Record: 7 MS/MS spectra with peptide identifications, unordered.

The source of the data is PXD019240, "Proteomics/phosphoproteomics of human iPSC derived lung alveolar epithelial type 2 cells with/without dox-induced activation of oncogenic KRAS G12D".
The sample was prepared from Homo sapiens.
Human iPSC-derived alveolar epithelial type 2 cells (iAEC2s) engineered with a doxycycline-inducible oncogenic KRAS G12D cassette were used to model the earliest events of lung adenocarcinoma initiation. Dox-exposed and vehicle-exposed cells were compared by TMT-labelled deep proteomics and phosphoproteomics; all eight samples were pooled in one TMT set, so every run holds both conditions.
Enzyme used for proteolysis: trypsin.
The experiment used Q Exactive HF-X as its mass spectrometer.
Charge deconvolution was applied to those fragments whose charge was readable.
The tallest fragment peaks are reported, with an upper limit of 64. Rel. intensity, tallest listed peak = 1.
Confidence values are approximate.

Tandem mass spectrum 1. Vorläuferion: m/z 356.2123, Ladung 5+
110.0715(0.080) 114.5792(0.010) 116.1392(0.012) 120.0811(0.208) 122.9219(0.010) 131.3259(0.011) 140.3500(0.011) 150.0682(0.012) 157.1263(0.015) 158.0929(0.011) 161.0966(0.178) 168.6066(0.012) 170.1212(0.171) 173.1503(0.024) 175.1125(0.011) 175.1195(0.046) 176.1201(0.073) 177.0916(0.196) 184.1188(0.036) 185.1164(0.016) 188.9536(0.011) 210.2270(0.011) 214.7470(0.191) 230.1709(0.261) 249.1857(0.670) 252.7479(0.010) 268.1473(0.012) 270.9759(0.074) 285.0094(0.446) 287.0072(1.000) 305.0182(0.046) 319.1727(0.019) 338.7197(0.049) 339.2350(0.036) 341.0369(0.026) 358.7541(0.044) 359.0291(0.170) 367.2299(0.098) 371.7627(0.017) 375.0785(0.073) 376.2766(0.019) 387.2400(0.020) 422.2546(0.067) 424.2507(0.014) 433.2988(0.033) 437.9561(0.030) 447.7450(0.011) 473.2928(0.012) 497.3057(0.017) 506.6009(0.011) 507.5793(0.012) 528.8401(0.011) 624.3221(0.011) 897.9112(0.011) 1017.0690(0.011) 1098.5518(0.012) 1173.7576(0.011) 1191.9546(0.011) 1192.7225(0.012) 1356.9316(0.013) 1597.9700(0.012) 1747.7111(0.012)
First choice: (tmt)-HFDK(tmt)DK(tmt)SGR
Match confidence: probable, 90%
Bond coverage: 4 of 8 | Protein: Spectrin alpha chain, non-erythrocytic 1 (SPTAN1, Q13813)
Marked peaks:
* 110.0715 = H immonium
* 120.0811 = F immonium
* 158.0929 = y1-NH3+
* 175.1195 = y1+
* 184.1188 = b1++
* 230.1709 = tag ion
* 319.1727 = y3+
* 338.7197 = y4++
* 339.2350 = a1+
* 367.2299 = b1+

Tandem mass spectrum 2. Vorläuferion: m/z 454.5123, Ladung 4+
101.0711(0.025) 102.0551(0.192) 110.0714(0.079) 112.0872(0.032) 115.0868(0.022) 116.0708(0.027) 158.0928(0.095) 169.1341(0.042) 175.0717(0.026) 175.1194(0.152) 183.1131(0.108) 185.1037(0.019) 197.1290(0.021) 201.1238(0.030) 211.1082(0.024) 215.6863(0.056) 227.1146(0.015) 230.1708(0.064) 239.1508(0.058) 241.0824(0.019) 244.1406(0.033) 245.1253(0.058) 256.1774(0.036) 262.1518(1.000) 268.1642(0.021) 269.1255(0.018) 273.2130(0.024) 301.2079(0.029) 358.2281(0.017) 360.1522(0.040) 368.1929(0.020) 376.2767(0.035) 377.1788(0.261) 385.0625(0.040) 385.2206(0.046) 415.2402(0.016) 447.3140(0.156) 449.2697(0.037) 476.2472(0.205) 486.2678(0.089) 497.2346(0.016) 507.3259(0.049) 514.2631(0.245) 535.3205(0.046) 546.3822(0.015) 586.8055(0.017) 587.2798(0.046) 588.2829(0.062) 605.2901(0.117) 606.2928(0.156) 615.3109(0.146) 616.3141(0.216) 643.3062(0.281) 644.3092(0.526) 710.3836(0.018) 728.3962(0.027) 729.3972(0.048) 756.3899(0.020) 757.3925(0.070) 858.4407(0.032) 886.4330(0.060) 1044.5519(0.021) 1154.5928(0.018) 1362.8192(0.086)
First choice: (tmt)-APHPSHTSQPVAK(tmt)
Match confidence: probable, 90%
Bond coverage: 7 of 12 | Protein: Agrin (AGRN, O00468)
Marked peaks:
* 101.0711 = Q immonium
* 110.0714 = H immonium
* 230.1708 = tag ion
* 268.1642 = b3++
* 273.2130 = a1+
* 301.2079 = b1+
* 376.2767 = y1+
* 447.3140 = y2+
* 507.3259 = a3+
* 535.3205 = b3+
* 546.3822 = y3+
* 586.8055 = b9++
* 1044.5519 = b8+
* 1154.5928 = b9-H2O+

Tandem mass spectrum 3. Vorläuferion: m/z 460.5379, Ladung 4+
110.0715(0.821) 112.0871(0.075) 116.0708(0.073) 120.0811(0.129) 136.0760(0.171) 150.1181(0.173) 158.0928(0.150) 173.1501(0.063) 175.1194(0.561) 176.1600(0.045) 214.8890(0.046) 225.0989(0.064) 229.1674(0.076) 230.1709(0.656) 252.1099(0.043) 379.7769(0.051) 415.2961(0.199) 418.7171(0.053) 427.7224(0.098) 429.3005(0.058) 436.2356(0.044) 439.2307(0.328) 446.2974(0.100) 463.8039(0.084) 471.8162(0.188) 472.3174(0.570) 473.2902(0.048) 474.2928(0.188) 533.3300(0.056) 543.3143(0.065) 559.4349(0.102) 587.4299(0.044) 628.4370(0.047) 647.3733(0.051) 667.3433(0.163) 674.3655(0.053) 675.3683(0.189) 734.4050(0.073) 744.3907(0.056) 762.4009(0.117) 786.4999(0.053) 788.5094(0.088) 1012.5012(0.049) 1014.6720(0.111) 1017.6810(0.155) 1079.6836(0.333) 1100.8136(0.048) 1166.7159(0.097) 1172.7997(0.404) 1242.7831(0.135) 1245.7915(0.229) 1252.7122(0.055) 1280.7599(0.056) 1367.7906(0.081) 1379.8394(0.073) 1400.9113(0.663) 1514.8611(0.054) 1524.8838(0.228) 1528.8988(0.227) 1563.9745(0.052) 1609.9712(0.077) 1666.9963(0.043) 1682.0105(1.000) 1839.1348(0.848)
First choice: (tmt)-K(tmt)LK(tmt)DLDYTR
Match confidence: secure, 99%
Bond coverage: 6 of 8 | Protein: Guanine nucleotide exchange protein SMCR8 (SMCR8, Q8TEV9)
Marked peaks:
* 112.0871 = R-NH3 immonium
* 136.0760 = Y immonium
* 158.0928 = y1-NH3+
* 175.1194 = y1+
* 230.1709 = tag ion
* 429.3005 = b5+++
* 439.2307 = y3+
* 559.4349 = a1+
* 587.4299 = b1+
* 667.3433 = y5+
* 1172.7997 = b4+
* 1252.7122 = y8+
* 1400.9113 = b6+
* 1563.9745 = b7+
* 1839.1348 = parent+

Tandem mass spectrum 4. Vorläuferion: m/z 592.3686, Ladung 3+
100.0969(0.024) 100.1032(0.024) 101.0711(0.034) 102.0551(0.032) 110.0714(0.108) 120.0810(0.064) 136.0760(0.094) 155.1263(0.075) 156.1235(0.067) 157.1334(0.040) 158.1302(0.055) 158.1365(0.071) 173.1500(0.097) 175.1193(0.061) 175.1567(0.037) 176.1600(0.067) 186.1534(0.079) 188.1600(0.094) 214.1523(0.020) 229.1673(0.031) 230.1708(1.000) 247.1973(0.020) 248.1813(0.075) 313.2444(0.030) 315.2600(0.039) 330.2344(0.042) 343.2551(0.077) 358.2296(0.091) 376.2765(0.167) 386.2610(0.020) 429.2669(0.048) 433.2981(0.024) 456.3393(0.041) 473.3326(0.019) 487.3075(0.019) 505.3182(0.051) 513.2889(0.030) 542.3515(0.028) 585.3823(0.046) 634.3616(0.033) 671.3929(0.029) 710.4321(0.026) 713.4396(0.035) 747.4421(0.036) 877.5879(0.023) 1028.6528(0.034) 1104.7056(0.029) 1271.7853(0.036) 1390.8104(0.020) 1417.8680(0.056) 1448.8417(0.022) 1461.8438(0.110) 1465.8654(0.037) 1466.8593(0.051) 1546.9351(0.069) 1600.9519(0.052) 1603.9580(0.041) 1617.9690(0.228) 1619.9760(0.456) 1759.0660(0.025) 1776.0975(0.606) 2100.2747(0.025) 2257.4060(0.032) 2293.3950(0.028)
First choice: (tmt)-QALEK(tmt)LEEK(tmt)
Match confidence: probable, 90%
Bond coverage: 8 of 8 | Protein: Condensin complex subunit 1 (NCAPD2, Q15021)
Marked peaks:
* 101.0711 = Q immonium
* 102.0551 = E immonium
* 230.1708 = tag ion
* 330.2344 = a1+
* 358.2296 = b1+
* 376.2765 = y1+
* 429.2669 = b2+
* 487.3075 = y2-H2O+
* 505.3182 = y2+
* 542.3515 = b3+
* 634.3616 = y3+
* 671.3929 = b4+
* 747.4421 = y4+
* 1028.6528 = b5+
* 1104.7056 = y5+
* 1417.8680 = y8+

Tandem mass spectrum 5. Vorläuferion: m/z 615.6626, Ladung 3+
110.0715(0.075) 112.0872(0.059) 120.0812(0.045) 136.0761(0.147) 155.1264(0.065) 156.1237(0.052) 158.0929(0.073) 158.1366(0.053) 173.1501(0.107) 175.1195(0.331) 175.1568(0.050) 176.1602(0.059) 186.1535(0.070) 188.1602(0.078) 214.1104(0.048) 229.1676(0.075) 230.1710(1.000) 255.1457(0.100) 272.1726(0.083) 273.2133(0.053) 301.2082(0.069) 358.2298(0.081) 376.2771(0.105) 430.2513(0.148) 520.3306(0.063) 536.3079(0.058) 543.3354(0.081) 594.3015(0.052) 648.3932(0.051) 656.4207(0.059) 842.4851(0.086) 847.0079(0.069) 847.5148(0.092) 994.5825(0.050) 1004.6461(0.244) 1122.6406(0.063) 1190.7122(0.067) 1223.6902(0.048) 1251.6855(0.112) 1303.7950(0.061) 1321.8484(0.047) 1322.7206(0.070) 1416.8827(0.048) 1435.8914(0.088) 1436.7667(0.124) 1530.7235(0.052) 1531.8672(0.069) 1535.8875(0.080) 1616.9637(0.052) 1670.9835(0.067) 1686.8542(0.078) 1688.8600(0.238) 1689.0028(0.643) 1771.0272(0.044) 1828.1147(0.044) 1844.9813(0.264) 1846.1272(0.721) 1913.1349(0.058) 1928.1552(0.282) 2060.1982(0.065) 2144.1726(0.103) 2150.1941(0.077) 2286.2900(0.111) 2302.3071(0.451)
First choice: (tmt)-MK(tmt)EFQEANYAR
Match confidence: probable, 90%
Bond coverage: 7 of 10 | Protein: Polyhomeotic-like protein 1 (PHC1, P78364)
Marked peaks:
* 112.0872 = R-NH3 immonium
* 120.0812 = F immonium
* 136.0761 = Y immonium
* 158.0929 = y1-NH3+
* 175.1195 = y1+
* 230.1710 = tag ion
* 594.3015 = y5+
* 847.5148 = b3+
* 994.5825 = b4+
* 1122.6406 = b5+
* 1223.6902 = a6+
* 1251.6855 = b6+
* 1322.7206 = b7+
* 1436.7667 = b8+
* 1844.9813 = parent+

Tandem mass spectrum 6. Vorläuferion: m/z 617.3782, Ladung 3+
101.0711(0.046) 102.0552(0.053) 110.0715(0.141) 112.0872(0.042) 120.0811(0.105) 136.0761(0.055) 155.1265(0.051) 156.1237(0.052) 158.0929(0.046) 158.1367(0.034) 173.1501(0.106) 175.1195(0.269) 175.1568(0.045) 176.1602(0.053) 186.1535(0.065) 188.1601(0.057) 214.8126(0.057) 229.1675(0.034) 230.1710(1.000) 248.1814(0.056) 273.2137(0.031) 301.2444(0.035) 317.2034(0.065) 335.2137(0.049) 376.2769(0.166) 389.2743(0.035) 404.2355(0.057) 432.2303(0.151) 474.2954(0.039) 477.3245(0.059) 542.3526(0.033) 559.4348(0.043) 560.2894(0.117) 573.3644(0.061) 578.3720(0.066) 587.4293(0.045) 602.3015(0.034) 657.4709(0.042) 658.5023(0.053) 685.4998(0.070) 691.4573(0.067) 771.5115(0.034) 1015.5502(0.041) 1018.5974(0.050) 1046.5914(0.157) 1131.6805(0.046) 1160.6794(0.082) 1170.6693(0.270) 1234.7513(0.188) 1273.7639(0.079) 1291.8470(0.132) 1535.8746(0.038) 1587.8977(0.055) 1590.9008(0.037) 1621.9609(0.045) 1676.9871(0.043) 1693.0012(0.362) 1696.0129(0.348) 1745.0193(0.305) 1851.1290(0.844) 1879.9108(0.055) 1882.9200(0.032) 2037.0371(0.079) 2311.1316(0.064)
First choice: (tmt)-SGADK(tmt)EILTTK(tmt)
Match confidence: probable, 90%
Bond coverage: 7 of 10 | Protein: Ankyrin repeat domain-containing protein 40 (ANKRD40, Q6AI12)
Marked peaks:
* 102.0552 = E immonium
* 230.1710 = tag ion
* 317.2034 = b1+
* 376.2769 = y1+
* 477.3245 = y2+
* 560.2894 = b4+
* 578.3720 = y3+
* 691.4573 = y4+
* 1018.5974 = a6+
* 1046.5914 = b6+

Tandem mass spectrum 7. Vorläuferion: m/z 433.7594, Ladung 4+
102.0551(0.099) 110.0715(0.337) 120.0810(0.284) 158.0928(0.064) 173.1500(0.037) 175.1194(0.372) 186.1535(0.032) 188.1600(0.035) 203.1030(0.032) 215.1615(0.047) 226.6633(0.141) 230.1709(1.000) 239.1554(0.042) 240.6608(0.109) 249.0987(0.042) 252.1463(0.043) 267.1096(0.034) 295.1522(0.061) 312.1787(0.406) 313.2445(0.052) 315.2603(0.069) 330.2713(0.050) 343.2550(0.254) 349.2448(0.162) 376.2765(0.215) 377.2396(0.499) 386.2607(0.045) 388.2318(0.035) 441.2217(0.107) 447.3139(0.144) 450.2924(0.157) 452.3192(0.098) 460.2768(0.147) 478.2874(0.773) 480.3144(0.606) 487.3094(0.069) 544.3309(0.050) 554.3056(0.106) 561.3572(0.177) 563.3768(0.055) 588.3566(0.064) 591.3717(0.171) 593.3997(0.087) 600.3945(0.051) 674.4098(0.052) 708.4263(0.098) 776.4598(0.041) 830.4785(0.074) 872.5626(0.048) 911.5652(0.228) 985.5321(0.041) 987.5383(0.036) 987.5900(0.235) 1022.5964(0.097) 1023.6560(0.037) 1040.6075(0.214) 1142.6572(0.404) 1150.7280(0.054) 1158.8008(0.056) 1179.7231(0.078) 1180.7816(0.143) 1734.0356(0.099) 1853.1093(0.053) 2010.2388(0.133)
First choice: (tmt)-FTLTEK(tmt)LEHR
Match confidence: secure, 99%
Bond coverage: 9 of 9 | Protein: Peptidyl-glycine alpha-amidating monooxygenase (PAM, P19021)
Marked peaks:
* 102.0551 = E immonium
* 110.0715 = H immonium
* 120.0810 = F immonium
* 158.0928 = y1-NH3+
* 175.1194 = y1+
* 230.1709 = tag ion
* 249.0987 = int EH-H2O
* 267.1096 = int EH
* 295.1522 = y2-NH3+
* 312.1787 = y2+
* 349.2448 = a1+
* 377.2396 = b1+
* 441.2217 = y3+
* 450.2924 = a2+
* 460.2768 = b2-H2O+
* 478.2874 = b2+
* 487.3094 = int EK(tmt)
* 554.3056 = y4+
* 563.3768 = a3+
* 588.3566 = int TEK(tmt)
* 591.3717 = b3+
* 600.3945 = int EK(tmt)L
* 674.4098 = b4-H2O+
* 911.5652 = y5+
* 1022.5964 = y6-H2O+
* 1040.6075 = y6+